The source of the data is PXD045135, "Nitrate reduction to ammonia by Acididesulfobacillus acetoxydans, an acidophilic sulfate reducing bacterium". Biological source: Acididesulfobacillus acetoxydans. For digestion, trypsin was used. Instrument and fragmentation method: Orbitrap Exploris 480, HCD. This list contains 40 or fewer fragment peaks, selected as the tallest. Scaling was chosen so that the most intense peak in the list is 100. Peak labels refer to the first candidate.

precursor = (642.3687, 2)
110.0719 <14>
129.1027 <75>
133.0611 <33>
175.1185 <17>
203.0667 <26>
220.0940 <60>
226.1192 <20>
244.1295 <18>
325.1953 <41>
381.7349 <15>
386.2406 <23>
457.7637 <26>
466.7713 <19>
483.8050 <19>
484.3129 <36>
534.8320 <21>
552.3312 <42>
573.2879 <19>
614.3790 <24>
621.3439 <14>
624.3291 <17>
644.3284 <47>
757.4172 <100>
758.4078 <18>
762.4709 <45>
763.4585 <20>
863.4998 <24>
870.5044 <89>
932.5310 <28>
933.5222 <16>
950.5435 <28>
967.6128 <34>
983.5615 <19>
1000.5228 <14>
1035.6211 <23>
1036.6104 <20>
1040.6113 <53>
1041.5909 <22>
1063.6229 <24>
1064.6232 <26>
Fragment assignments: y1 (175.1185), y4 (573.2879), y5 (644.3284), y6 (757.4172), y7 (870.5044), y8 (983.5615), y9 (1040.6113), b2 (244.1295), b2-H2O (226.1192), imm H (110.0719)
Proposed sequence: DKGILLAFNHR
Probability correct: 0.98
Mods: none; Error: +6.4 ppm; Cleavages seen: 7 of 10; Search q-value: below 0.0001; Protein: glycerol-3-phosphate dehydrogenase (DEACI_1301, A0A8S0W2E3); Residues: 226-236; Protein's organism: Acididesulfobacillus acetoxydans; Measured neutral mass: 1282.723 Da; Stretches of unproven order: D1-K2, F8-H10